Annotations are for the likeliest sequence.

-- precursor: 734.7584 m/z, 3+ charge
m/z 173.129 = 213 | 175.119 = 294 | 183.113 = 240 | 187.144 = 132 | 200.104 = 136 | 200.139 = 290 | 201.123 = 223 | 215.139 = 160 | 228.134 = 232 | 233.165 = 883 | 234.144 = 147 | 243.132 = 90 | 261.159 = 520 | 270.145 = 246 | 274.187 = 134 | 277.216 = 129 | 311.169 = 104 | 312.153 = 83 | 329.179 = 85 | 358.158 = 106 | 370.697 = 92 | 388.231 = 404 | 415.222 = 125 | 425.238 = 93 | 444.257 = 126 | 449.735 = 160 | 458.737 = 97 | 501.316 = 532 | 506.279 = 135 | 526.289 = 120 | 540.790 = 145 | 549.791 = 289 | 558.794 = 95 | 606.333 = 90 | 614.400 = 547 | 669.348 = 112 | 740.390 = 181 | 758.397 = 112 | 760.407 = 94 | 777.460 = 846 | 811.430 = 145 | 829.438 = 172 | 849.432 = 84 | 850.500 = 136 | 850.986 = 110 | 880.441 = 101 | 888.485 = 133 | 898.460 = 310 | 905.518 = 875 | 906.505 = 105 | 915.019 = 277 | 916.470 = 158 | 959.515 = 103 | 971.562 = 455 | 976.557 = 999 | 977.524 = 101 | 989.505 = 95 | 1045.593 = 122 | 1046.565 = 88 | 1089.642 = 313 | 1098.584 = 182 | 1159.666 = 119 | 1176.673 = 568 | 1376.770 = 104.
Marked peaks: 215.139 y4-NH3 2+ | 233.165 a2 | 234.144 y2 | 261.159 b2 | 458.737 y8-NH3 2+ | 850.500 y15 2+ | 906.505 y16-NH3 2+ | 915.019 y16 2+ | 916.470 y8-NH3 | 971.562 y17 2+ | 976.557 b17-NH3 2+ | 1046.565 y9 | 1159.666 y10
Shortlist:
* LFIEDLAIKLLDKDELVSK | 0.90
PTMs: none
Theoretical neutral mass: 2201.2559 Da
Matched intensity: 28%
Bonds covered: 6 of 18
Protein match: tRNA (guanosine(18)-2'-O)-methyltransferase TARBP1 (TARBP1, Q13395)
Protein positions: 1136-1154
Protein's organism: Homo sapiens
Observed mass: 2201.253 Da

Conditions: The sample was sourced from Homo sapiens. Sample details: strain: HEK293; material: cell lysate; extract: GFP-Trap affinity pull-down. Peptides were generated by digestion with trypsin. Which instrument and fragmentation? Q Exactive HF-X and HCD.